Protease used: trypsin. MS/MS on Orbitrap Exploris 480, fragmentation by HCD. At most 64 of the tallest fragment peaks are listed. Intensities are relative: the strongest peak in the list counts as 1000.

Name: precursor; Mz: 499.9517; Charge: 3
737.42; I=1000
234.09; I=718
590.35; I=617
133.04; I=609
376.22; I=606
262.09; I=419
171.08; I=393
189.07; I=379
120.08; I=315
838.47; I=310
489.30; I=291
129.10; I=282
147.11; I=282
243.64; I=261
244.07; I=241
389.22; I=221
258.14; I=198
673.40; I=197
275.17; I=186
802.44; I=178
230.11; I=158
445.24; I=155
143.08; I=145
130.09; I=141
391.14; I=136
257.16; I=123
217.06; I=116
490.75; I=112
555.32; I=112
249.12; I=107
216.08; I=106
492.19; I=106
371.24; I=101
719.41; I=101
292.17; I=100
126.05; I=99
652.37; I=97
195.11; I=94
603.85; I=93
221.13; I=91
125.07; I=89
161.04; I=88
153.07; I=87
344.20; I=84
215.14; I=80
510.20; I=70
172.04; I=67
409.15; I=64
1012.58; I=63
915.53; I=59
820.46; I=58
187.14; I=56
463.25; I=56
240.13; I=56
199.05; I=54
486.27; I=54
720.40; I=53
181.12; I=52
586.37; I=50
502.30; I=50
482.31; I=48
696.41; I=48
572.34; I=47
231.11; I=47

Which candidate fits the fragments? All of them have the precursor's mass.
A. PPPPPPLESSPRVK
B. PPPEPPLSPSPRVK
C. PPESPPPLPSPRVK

A.

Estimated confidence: 0.99
Identified fragments: y1-H2O = 129.10 | y1-NH3 = 130.09 | y1 = 147.11 | b2 = 195.11 | b3 = 292.17 | b4 = 389.22 | y4-NH3 = 482.31 | b5 = 486.27 | y10++ = 555.32 | y5 = 586.37 | y11++ = 603.85 | y12++ = 652.37 | y6 = 673.40 | b7 = 696.41 | y7 = 802.44 | y8 = 915.53 | y9 = 1012.58